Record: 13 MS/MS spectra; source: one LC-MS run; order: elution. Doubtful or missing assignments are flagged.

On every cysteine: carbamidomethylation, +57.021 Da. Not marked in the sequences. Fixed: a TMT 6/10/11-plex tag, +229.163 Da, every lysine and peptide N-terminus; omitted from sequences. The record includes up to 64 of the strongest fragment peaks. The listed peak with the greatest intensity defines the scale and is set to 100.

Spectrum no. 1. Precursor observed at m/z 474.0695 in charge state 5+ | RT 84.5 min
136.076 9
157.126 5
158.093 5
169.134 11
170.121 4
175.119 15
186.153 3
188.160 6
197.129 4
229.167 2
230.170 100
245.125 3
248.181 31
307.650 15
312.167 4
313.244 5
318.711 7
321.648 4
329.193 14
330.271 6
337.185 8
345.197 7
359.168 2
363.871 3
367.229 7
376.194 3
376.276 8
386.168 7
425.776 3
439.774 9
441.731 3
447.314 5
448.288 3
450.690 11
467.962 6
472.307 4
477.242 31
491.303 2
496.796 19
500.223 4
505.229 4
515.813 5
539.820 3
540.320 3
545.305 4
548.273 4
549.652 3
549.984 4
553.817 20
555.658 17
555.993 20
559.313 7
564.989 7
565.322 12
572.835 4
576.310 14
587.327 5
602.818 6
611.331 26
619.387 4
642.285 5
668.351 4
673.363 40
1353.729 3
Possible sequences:
1. HIRLENNDNKPVTNSR isolated at M+1, probability 0.99
Peaks accounted for:
136.076 9 ?
157.126 5 ?
158.093 5 y1-NH3
169.134 11 ?
170.121 4 ?
175.119 15 y1
186.153 3 ?
188.160 6 ?
197.129 4 ?
229.167 2 ?
230.170 100 tag ion
245.125 3 y2-NH3
248.181 31 ?
307.650 15 ?
312.167 4 ?
313.244 5 ?
318.711 7 b3++
321.648 4 ?
329.193 14 ?
330.271 6 ?
337.185 8 y6++
345.197 7 ?
359.168 2 y3-NH3
363.871 3 ?
367.229 7 b1
376.194 3 y3
376.276 8 ?
386.168 7 ?
425.776 3 ?
439.774 9 b5++
441.731 3 ?
447.314 5 ?
448.288 3 ?
450.690 11 ?
467.962 6 ?
472.307 4 ?
477.242 31 y4
491.303 2 ?
496.796 19 b6++
500.223 4 ?
505.229 4 ?
515.813 5 y7++
539.820 3 ?
540.320 3 ?
545.305 4 b7-NH3++
548.273 4 ?
549.652 3 ?
549.984 4 ?
553.817 20 b7++
555.658 17 ?
555.993 20 ?
559.313 7 ?
564.989 7 b10+++
565.322 12 b10+++ isotope
572.835 4 y8++
576.310 14 y5
587.327 5 ?
602.818 6 b8-NH3++
611.331 26 b8++
619.387 4 b3-NH3
642.285 5 ?
668.351 4 b9++
673.363 40 y6
1353.729 3 ?

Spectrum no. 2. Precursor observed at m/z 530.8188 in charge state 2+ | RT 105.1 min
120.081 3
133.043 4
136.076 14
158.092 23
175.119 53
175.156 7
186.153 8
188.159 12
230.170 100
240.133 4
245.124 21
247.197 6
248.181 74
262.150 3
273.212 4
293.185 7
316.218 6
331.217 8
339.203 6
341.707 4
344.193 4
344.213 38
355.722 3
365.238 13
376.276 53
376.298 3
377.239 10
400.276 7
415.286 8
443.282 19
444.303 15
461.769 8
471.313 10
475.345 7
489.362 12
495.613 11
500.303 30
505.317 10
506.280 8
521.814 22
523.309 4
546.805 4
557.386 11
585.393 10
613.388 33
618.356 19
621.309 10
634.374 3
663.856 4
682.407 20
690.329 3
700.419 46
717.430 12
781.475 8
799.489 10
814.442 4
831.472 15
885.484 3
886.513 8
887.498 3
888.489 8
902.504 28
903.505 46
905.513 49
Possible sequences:
1. NVGLSVSR, probability 0.99
Peaks accounted for:
120.081 3 ?
133.043 4 ?
136.076 14 ?
158.092 23 y1-NH3
175.119 53 y1
175.156 7 ?
186.153 8 ?
188.159 12 ?
230.170 100 tag ion
240.133 4 ?
245.124 21 y2-NH3
247.197 6 ?
248.181 74 ?
262.150 3 y2
273.212 4 ?
293.185 7 ?
316.218 6 a1
331.217 8 ?
339.203 6 ?
341.707 4 ?
344.193 4 y3-NH3
344.213 38 b1
355.722 3 ?
365.238 13 ?
376.276 53 ?
376.298 3 ?
377.239 10 ?
400.276 7 ?
415.286 8 a2
443.282 19 b2
444.303 15 ?
461.769 8 ?
471.313 10 ?
475.345 7 ?
489.362 12 ?
495.613 11 ?
500.303 30 b3
505.317 10 ?
506.280 8 ?
521.814 22 precursor-H2O++
523.309 4 ?
546.805 4 ?
557.386 11 ?
585.393 10 a4
613.388 33 b4
618.356 19 y6
621.309 10 ?
634.374 3 ?
663.856 4 ?
682.407 20 b5-H2O
690.329 3 ?
700.419 46 b5
717.430 12 y7
781.475 8 b6-H2O
799.489 10 b6
814.442 4 ?
831.472 15 ?
885.484 3 ?
886.513 8 b7
887.498 3 ?
888.489 8 ?
902.504 28 ?
903.505 46 ?
905.513 49 ?

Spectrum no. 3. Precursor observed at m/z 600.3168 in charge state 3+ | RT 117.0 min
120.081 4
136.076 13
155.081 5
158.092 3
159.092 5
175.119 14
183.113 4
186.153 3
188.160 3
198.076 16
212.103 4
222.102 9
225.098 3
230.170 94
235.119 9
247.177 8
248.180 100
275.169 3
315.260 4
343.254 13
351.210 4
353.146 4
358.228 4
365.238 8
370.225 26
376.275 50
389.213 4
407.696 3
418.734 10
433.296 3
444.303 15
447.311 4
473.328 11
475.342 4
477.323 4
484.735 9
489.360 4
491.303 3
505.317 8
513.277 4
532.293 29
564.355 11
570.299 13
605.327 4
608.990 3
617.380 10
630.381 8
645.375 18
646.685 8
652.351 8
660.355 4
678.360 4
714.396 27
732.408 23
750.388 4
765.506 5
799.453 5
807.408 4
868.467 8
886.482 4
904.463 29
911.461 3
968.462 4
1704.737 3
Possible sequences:
1. STGGISVPGPM[Oxidation]GPSGPR, probability 0.60
2. STGGISVP[Oxidation]GPMGPSGPR, probability 0.10
3. anything else, probability 0.30
Peaks accounted for for the leading candidate:
120.081 4 ?
136.076 13 ?
155.081 5 ?
158.092 3 y1-NH3
159.092 5 ?
175.119 14 y1
183.113 4 ?
186.153 3 ?
188.160 3 ?
198.076 16 ?
212.103 4 ?
222.102 9 ?
225.098 3 ?
230.170 94 tag ion
235.119 9 ?
247.177 8 ?
248.180 100 ?
275.169 3 ?
315.260 4 ?
343.254 13 ?
351.210 4 ?
353.146 4 ?
358.228 4 ?
365.238 8 ?
370.225 26 ?
376.275 50 ?
389.213 4 ?
407.696 3 y8++
418.734 10 ?
433.296 3 ?
444.303 15 ?
447.311 4 ?
473.328 11 ?
475.342 4 ?
477.323 4 ?
484.735 9 y10++
489.360 4 ?
491.303 3 ?
505.317 8 ?
513.277 4 y5
532.293 29 b4
564.355 11 ?
570.299 13 y6
605.327 4 ?
608.990 3 ?
617.380 10 a5
630.381 8 ?
645.375 18 b5
646.685 8 ?
652.351 8 ?
660.355 4 ?
678.360 4 ?
714.396 27 b6-H2O
732.408 23 b6
750.388 4 y8-CH4SO
765.506 5 ?
799.453 5 ?
807.408 4 y9-CH4SO
868.467 8 ?
886.482 4 ?
904.463 29 y10-CH4SO
911.461 3 ?
968.462 4 y10
1704.737 3 ?

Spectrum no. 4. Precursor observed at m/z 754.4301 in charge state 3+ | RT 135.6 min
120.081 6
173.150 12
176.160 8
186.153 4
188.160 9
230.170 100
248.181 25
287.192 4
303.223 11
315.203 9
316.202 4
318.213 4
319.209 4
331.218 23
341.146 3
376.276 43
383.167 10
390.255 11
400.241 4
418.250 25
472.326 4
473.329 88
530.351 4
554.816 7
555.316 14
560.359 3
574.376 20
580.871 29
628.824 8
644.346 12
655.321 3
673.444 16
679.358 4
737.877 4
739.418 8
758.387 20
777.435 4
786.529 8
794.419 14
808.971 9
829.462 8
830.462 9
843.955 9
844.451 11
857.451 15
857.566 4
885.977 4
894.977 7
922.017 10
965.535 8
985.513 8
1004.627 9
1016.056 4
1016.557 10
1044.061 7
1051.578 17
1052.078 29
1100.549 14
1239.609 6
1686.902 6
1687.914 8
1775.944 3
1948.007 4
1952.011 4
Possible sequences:
1. TSPENVQDRFALVTPK isolated at M+1, probability 0.99
Peaks accounted for:
120.081 6 F immonium
173.150 12 ?
176.160 8 ?
186.153 4 ?
188.160 9 ?
230.170 100 tag ion
248.181 25 ?
287.192 4 ?
303.223 11 a1
315.203 9 ?
316.202 4 ?
318.213 4 ?
319.209 4 ?
331.218 23 b1
341.146 3 internal-PEN
376.276 43 y1
383.167 10 ?
390.255 11 a2
400.241 4 b2-H2O
418.250 25 b2
472.326 4 ?
473.329 88 y2
530.351 4 ?
554.816 7 ?
555.316 14 ?
560.359 3 ?
574.376 20 y3
580.871 29 y8++
628.824 8 b9++
644.346 12 b4
655.321 3 ?
673.444 16 y4
679.358 4 ?
737.877 4 b11++
739.418 8 ?
758.387 20 b5
777.435 4 ?
786.529 8 y5
794.419 14 b12++
808.971 9 y12++
829.462 8 a6
830.462 9 a6 isotope
843.955 9 b13++
844.451 11 b13++ isotope
857.451 15 b6
857.566 4 y6
885.977 4 ?
894.977 7 ?
922.017 10 y14++
965.535 8 y15++
985.513 8 b7
1004.627 9 y7
1016.056 4 ?
1016.557 10 ?
1044.061 7 ?
1051.578 17 ?
1052.078 29 ?
1100.549 14 b8
1239.609 6 b9-NH3
1686.902 6 b13
1687.914 8 b13 isotope
1775.944 3 ?
1948.007 4 ?
1952.011 4 ?

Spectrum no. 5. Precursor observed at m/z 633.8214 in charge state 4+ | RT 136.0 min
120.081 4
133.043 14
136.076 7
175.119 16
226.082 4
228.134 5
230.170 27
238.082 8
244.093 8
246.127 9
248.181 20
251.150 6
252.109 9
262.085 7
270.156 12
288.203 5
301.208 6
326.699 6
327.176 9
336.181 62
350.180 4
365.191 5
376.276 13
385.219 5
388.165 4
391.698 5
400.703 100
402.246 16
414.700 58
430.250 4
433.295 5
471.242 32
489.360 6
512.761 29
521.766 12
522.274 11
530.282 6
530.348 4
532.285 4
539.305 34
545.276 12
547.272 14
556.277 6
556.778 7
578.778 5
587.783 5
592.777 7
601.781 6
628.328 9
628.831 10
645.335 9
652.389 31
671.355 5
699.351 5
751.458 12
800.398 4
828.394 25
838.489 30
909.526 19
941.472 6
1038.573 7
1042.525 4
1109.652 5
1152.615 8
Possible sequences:
1. AEDM[Oxidation]AELTCLNEASVLHNLR isolated at M+1, probability 0.90
Peaks accounted for:
120.081 4 ?
133.043 14 C(cam) immonium
136.076 7 ?
175.119 16 y1
226.082 4 ?
228.134 5 ?
230.170 27 tag ion
238.082 8 ?
244.093 8 ?
246.127 9 ?
248.181 20 ?
251.150 6 ?
252.109 9 ?
262.085 7 ?
270.156 12 y4++
288.203 5 y2
301.208 6 b1
326.699 6 y5++
327.176 9 ?
336.181 62 ?
350.180 4 ?
365.191 5 internal-LHN
376.276 13 ?
385.219 5 y3-NH3
388.165 4 internal-CLN
391.698 5 ?
400.703 100 ?
402.246 16 y3
414.700 58 ?
430.250 4 b2
433.295 5 ?
471.242 32 ?
489.360 6 ?
512.761 29 ?
521.766 12 ?
522.274 11 y4-NH3
530.282 6 ?
530.348 4 ?
532.285 4 ?
539.305 34 y4
545.276 12 b3
547.272 14 ?
556.277 6 ?
556.778 7 ?
578.778 5 ?
587.783 5 ?
592.777 7 ?
601.781 6 ?
628.328 9 ?
628.831 10 ?
645.335 9 ?
652.389 31 y5
671.355 5 ?
699.351 5 b5-CH4SO
751.458 12 y6
800.398 4 ?
828.394 25 b6-CH4SO
838.489 30 y7
909.526 19 y8
941.472 6 b7-CH4SO
1038.573 7 y9
1042.525 4 b8-CH4SO
1109.652 5 ?
1152.615 8 y10

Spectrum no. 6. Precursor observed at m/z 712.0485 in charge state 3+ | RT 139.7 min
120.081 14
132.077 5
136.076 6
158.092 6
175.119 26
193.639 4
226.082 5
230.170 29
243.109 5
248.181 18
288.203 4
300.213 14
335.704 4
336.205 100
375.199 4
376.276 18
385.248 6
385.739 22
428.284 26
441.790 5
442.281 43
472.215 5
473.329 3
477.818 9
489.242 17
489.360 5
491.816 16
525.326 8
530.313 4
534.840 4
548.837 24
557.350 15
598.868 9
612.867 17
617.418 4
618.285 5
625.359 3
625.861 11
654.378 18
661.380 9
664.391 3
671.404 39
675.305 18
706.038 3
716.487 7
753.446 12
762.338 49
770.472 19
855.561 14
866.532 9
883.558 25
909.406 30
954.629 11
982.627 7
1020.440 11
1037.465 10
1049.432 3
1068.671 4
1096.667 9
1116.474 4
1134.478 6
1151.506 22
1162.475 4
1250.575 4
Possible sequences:
1. RIGDVLVNQFSGENAER isolated at M+1, probability 0.99
Peaks accounted for:
120.081 14 F immonium
132.077 5 ?
136.076 6 ?
158.092 6 y1-NH3
175.119 26 y1
193.639 4 b1++
226.082 5 ?
230.170 29 tag ion
243.109 5 internal-NQ
248.181 18 ?
288.203 4 ?
300.213 14 ?
335.704 4 ?
336.205 100 b4++
375.199 4 y3
376.276 18 ?
385.248 6 ?
385.739 22 b5++
428.284 26 ?
441.790 5 ?
442.281 43 b6++
472.215 5 y4-NH3
473.329 3 ?
477.818 9 ?
489.242 17 y4
489.360 5 ?
491.816 16 b7++
525.326 8 ?
530.313 4 ?
534.840 4 ?
548.837 24 b8++
557.350 15 ?
598.868 9 ?
612.867 17 b9++
617.418 4 ?
618.285 5 y5
625.359 3 ?
625.861 11 ?
654.378 18 b4-NH3
661.380 9 ?
664.391 3 ?
671.404 39 b4
675.305 18 y6
706.038 3 precursor-NH3+++
716.487 7 ?
753.446 12 b5-NH3
762.338 49 y7
770.472 19 b5
855.561 14 a6
866.532 9 b6-NH3
883.558 25 b6
909.406 30 y8
954.629 11 a7
982.627 7 b7
1020.440 11 y9-NH3
1037.465 10 y9
1049.432 3 ?
1068.671 4 a8
1096.667 9 b8
1116.474 4 ?
1134.478 6 y10-NH3
1151.506 22 y10
1162.475 4 ?
1250.575 4 y11

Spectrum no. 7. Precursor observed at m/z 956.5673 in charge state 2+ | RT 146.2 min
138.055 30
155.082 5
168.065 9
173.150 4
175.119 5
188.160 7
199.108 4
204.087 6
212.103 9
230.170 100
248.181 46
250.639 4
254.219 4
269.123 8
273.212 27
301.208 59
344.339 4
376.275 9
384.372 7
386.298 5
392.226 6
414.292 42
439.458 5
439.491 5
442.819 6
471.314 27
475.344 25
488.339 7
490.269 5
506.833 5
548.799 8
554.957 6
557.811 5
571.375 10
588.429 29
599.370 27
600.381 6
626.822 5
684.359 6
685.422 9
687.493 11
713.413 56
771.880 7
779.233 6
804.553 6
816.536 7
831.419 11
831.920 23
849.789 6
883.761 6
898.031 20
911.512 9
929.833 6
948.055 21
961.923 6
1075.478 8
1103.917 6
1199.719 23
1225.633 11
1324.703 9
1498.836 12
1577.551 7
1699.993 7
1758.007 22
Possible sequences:
1. ALGQNPTNAEVLKV, probability 0.99
Peaks accounted for:
138.055 30 ?
155.082 5 ?
168.065 9 ?
173.150 4 ?
175.119 5 ?
188.160 7 ?
199.108 4 internal-PT
204.087 6 ?
212.103 9 internal-NP
230.170 100 tag ion
248.181 46 ?
250.639 4 ?
254.219 4 ?
269.123 8 ?
273.212 27 a1
301.208 59 b1
344.339 4 ?
376.275 9 ?
384.372 7 ?
386.298 5 a2
392.226 6 ?
414.292 42 b2
439.458 5 ?
439.491 5 ?
442.819 6 ?
471.314 27 b3
475.344 25 y2
488.339 7 ?
490.269 5 ?
506.833 5 ?
548.799 8 ?
554.957 6 ?
557.811 5 ?
571.375 10 a4
588.429 29 y3
599.370 27 b4
600.381 6 ?
626.822 5 ?
684.359 6 ?
685.422 9 a5
687.493 11 y4
713.413 56 b5
771.880 7 ?
779.233 6 ?
804.553 6 ?
816.536 7 y5
831.419 11 ?
831.920 23 ?
849.789 6 ?
883.761 6 ?
898.031 20 b13++
911.512 9 b7
929.833 6 ?
948.055 21 precursor-NH3++
961.923 6 ?
1075.478 8 ?
1103.917 6 ?
1199.719 23 y9
1225.633 11 b10
1324.703 9 b11
1498.836 12 y12
1577.551 7 ?
1699.993 7 ?
1758.007 22 ?

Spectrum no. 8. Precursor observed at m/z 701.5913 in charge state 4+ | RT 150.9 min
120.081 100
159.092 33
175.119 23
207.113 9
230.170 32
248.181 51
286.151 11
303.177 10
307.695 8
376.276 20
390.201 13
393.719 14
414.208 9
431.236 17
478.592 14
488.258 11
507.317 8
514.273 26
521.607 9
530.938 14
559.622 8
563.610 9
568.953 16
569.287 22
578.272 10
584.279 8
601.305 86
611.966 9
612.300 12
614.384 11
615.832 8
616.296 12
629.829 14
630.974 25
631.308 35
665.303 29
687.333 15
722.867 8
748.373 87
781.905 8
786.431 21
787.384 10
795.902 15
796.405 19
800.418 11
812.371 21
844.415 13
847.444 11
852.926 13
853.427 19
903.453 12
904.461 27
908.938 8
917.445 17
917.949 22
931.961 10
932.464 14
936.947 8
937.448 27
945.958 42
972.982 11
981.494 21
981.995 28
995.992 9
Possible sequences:
1. LRDGDRFWWENEGVFSM[Oxidation]QQR isolated at M+2, probability 0.99
Peaks accounted for:
120.081 100 F immonium
159.092 33 W immonium
175.119 23 y1
207.113 9 ?
230.170 32 tag ion
248.181 51 ?
286.151 11 y2-NH3
303.177 10 y2
307.695 8 b3++
376.276 20 ?
390.201 13 ?
393.719 14 b5++
414.208 9 y3-NH3
431.236 17 y3
478.592 14 ?
488.258 11 ?
507.317 8 ?
514.273 26 y4-CH4SO
521.607 9 ?
530.938 14 b10+++
559.622 8 ?
563.610 9 ?
568.953 16 b11+++
569.287 22 b11+++ isotope
578.272 10 y4
584.279 8 ?
601.305 86 y5-CH4SO
611.966 9 b12+++
612.300 12 b12+++ isotope
614.384 11 b3
615.832 8 ?
616.296 12 ?
629.829 14 b8-NH3++
630.974 25 b13+++
631.308 35 b13+++ isotope
665.303 29 y5
687.333 15 ?
722.867 8 b9-NH3++
748.373 87 y6-CH4SO
781.905 8 ?
786.431 21 b5
787.384 10 b10-NH3++
795.902 15 b10++
796.405 19 b10++ isotope
800.418 11 ?
812.371 21 y6
844.415 13 b11-NH3++
847.444 11 y7-CH4SO
852.926 13 b11++
853.427 19 b11++ isotope
903.453 12 ?
904.461 27 y8-CH4SO
908.938 8 b12-NH3++
917.445 17 b12++
917.949 22 b12++ isotope
931.961 10 ?
932.464 14 ?
936.947 8 b13-H2O++
937.448 27 b13-NH3++
945.958 42 b13++
972.982 11 ?
981.494 21 ?
981.995 28 ?
995.992 9 ?

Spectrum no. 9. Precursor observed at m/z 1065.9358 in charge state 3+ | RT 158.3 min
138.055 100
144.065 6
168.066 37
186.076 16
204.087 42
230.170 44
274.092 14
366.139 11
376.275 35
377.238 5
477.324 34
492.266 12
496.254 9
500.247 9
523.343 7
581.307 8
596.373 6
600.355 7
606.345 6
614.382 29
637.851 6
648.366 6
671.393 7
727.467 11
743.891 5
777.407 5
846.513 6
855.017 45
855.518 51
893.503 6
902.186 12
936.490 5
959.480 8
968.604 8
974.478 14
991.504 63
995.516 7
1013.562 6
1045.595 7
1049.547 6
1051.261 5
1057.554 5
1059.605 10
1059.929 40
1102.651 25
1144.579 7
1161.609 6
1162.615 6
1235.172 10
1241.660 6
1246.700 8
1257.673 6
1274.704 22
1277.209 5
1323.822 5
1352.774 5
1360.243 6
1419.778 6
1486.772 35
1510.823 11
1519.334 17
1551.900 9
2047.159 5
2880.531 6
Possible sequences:
1. FDREVDIGIPDATGRLEILQIHTK isolated at M+1, probability 0.99
Peaks accounted for:
138.055 100 ?
144.065 6 ?
168.066 37 ?
186.076 16 ?
204.087 42 ?
230.170 44 tag ion
274.092 14 ?
366.139 11 ?
376.275 35 y1
377.238 5 b1
477.324 34 y2
492.266 12 b2
496.254 9 b6++
500.247 9 internal-DREV
523.343 7 ?
581.307 8 b8++
596.373 6 y3-H2O
600.355 7 ?
606.345 6 ?
614.382 29 y3
637.851 6 b9++
648.366 6 b3
671.393 7 ?
727.467 11 y4
743.891 5 b11++
777.407 5 b4
846.513 6 ?
855.017 45 y13++
855.518 51 y5
893.503 6 ?
902.186 12 ?
936.490 5 b15++
959.480 8 ?
968.604 8 y6
974.478 14 b6-NH3
991.504 63 b6
995.516 7 ?
1013.562 6 ?
1045.595 7 ?
1049.547 6 ?
1051.261 5 ?
1057.554 5 b17++
1059.605 10 precursor-H2O+++
1059.929 40 precursor-NH3+++
1102.651 25 y18++
1144.579 7 b8-NH3
1161.609 6 b8
1162.615 6 b8 isotope
1235.172 10 ?
1241.660 6 ?
1246.700 8 a9
1257.673 6 b9-NH3
1274.704 22 b9
1277.209 5 ?
1323.822 5 y9
1352.774 5 ?
1360.243 6 ?
1419.778 6 ?
1486.772 35 b11
1510.823 11 ?
1519.334 17 ?
1551.900 9 ?
2047.159 5 ?
2880.531 6 ?

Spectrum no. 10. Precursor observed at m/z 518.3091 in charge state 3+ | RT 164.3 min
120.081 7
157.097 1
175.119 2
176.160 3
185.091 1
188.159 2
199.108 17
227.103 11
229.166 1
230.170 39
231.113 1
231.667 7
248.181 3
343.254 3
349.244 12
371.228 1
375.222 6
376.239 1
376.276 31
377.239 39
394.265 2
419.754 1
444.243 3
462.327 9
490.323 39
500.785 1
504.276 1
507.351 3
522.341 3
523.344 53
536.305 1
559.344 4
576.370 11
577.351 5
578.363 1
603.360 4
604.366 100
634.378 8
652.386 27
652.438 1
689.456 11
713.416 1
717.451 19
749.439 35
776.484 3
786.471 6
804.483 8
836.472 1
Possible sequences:
1. FINLSPEFK, probability 0.99
Peaks accounted for:
120.081 7 F immonium
157.097 1 internal-SP-CO
175.119 2 ?
176.160 3 ?
185.091 1 internal-SP
188.159 2 ?
199.108 17 internal-PE-CO
227.103 11 internal-PE
229.166 1 ?
230.170 39 tag ion
231.113 1 ?
231.667 7 ?
248.181 3 ?
343.254 3 ?
349.244 12 a1
371.228 1 ?
375.222 6 y4++
376.239 1 ?
376.276 31 y1
377.239 39 b1
394.265 2 ?
419.754 1 ?
444.243 3 ?
462.327 9 a2
490.323 39 b2
500.785 1 ?
504.276 1 ?
507.351 3 ?
522.341 3 ?
523.344 53 y2
536.305 1 ?
559.344 4 ?
576.370 11 a3
577.351 5 ?
578.363 1 ?
603.360 4 ?
604.366 100 b3
634.378 8 y3-H2O
652.386 27 y3
652.438 1 ?
689.456 11 a4
713.416 1 ?
717.451 19 b4
749.439 35 y4
776.484 3 a5
786.471 6 b5-H2O
804.483 8 b5
836.472 1 y5

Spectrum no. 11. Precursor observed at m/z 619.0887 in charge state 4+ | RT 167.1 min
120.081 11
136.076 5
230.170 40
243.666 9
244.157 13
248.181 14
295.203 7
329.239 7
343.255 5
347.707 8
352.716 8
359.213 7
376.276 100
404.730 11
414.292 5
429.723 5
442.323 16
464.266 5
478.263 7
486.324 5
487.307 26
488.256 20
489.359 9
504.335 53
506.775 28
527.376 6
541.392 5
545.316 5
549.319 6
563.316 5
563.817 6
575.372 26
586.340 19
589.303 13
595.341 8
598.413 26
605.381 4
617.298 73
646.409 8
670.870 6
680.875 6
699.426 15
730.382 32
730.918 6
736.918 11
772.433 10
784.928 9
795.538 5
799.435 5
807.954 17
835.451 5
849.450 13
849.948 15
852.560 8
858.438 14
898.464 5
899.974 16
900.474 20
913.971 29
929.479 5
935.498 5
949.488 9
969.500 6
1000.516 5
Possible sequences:
1. EEELQAALARVEEEAAQK isolated at M+1, probability 0.99
Peaks accounted for:
120.081 11 ?
136.076 5 ?
230.170 40 tag ion
243.666 9 ?
244.157 13 y2-NH3++
248.181 14 ?
295.203 7 ?
329.239 7 ?
343.255 5 ?
347.707 8 ?
352.716 8 ?
359.213 7 b1
376.276 100 y1
404.730 11 ?
414.292 5 ?
429.723 5 ?
442.323 16 ?
464.266 5 ?
478.263 7 ?
486.324 5 y2-H2O
487.307 26 y2-NH3
488.256 20 b2
489.359 9 ?
504.335 53 y2
506.775 28 ?
527.376 6 ?
541.392 5 ?
545.316 5 ?
549.319 6 ?
563.316 5 ?
563.817 6 ?
575.372 26 y3
586.340 19 ?
589.303 13 a3
595.341 8 ?
598.413 26 ?
605.381 4 ?
617.298 73 b3
646.409 8 y4
670.870 6 b10++
680.875 6 ?
699.426 15 ?
730.382 32 b4
730.918 6 ?
736.918 11 y11++
772.433 10 y12++
784.928 9 b12++
795.538 5 ?
799.435 5 y13-NH3++
807.954 17 y13++
835.451 5 ?
849.450 13 b13++
849.948 15 b13++ isotope
852.560 8 ?
858.438 14 b5
898.464 5 ?
899.974 16 ?
900.474 20 ?
913.971 29 b14++
929.479 5 b6
935.498 5 ?
949.488 9 b15++
969.500 6 ?
1000.516 5 b7

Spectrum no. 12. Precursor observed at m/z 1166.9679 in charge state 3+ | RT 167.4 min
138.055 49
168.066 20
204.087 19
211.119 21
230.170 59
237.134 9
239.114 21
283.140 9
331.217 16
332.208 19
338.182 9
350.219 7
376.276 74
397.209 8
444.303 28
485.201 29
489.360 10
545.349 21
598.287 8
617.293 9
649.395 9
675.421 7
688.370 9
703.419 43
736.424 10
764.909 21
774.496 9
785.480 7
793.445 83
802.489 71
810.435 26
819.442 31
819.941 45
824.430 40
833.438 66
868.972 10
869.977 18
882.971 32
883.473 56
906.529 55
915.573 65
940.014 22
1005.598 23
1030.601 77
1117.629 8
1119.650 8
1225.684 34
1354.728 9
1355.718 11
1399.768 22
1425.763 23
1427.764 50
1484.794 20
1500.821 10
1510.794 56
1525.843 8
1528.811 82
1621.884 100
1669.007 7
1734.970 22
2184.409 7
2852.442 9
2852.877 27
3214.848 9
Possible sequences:
1. TLTGTVIDSGD[Dehydrated]GVTHVIPVAEGYVIGSCIK, probability 0.85
2. anything else, probability 0.15
Peaks accounted for:
138.055 49 ?
168.066 20 ?
204.087 19 ?
211.119 21 internal-TH-CO
230.170 59 tag ion
237.134 9 internal-HV
239.114 21 internal-TH
283.140 9 ?
331.217 16 b1
332.208 19 ?
338.182 9 internal-VTH
350.219 7 internal-HVI
376.276 74 y1
397.209 8 internal-PVAE
444.303 28 b2
485.201 29 ?
489.360 10 y2
545.349 21 b3
598.287 8 ?
617.293 9 internal-PVAEGY
649.395 9 y3
675.421 7 a5
688.370 9 ?
703.419 43 b5
736.424 10 y4
764.909 21 ?
774.496 9 a6
785.480 7 ?
793.445 83 y5
802.489 71 b6
810.435 26 ?
819.442 31 ?
819.941 45 ?
824.430 40 b15-H2O++
833.438 66 b15++
868.972 10 ?
869.977 18 ?
882.971 32 b16++
883.473 56 b16++ isotope
906.529 55 y6
915.573 65 b7
940.014 22 ?
1005.598 23 y7
1030.601 77 b8
1117.629 8 b9
1119.650 8 ?
1225.684 34 y9
1354.728 9 y10
1355.718 11 ?
1399.768 22 a13
1425.763 23 y11
1427.764 50 b13
1484.794 20 ?
1500.821 10 a14
1510.794 56 b14-H2O
1525.843 8 ?
1528.811 82 b14
1621.884 100 y13
1669.007 7 ?
1734.970 22 y14
2184.409 7 ?
2852.442 9 ?
2852.877 27 ?
3214.848 9 ?

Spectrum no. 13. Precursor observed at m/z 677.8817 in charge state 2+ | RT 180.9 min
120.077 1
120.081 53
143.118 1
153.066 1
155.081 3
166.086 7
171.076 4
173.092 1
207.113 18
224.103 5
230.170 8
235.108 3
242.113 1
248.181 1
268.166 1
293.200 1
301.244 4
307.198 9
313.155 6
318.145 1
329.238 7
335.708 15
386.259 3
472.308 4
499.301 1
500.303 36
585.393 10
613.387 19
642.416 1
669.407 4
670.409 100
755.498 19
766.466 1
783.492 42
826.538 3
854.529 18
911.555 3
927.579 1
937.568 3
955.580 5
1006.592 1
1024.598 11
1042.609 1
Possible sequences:
1. VGNLGLATSFF, probability 0.99
Peaks accounted for:
120.077 1 ?
120.081 53 F immonium
143.118 1 ?
153.066 1 ?
155.081 3 internal-AT-H2O
166.086 7 y1
171.076 4 ?
173.092 1 internal-AT
207.113 18 internal-SF-CO
224.103 5 ?
230.170 8 tag ion
235.108 3 internal-SF
242.113 1 ?
248.181 1 ?
268.166 1 ?
293.200 1 ?
301.244 4 a1
307.198 9 ?
313.155 6 y2
318.145 1 ?
329.238 7 b1
335.708 15 ?
386.259 3 b2
472.308 4 a3
499.301 1 ?
500.303 36 b3
585.393 10 a4
613.387 19 b4
642.416 1 a5
669.407 4 ?
670.409 100 b5
755.498 19 a6
766.466 1 b6-NH3
783.492 42 b6
826.538 3 a7
854.529 18 b7
911.555 3 ?
927.579 1 a8
937.568 3 b8-H2O
955.580 5 b8
1006.592 1 ?
1024.598 11 b9-H2O
1042.609 1 b9

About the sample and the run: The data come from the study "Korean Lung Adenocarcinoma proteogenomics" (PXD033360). The sample comes from Homo sapiens. Sample details: material: lung tissue; clinical group: never-smoker lung adenocarcinoma without EGFR or ALK alteration; extract: tryptic peptides, high-pH reversed-phase fraction, global proteome; fraction: 23. Peptides were generated by digestion with trypsin. Fragmentation: HCD; instrument: Q Exactive.